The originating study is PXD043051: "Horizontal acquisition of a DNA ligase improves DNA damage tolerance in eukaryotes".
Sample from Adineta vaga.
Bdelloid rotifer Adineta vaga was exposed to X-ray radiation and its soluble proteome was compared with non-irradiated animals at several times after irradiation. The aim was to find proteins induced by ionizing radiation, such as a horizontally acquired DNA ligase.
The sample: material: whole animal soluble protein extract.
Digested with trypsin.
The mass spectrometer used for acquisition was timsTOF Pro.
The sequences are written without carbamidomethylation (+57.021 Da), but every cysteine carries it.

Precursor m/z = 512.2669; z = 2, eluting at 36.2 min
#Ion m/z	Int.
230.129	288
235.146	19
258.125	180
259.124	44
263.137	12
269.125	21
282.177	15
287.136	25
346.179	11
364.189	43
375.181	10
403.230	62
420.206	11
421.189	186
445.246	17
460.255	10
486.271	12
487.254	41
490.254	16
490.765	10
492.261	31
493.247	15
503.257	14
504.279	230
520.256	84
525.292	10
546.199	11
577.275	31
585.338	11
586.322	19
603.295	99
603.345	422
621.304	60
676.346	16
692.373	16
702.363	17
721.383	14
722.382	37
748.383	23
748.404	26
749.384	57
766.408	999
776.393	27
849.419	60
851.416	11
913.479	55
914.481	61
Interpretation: unknown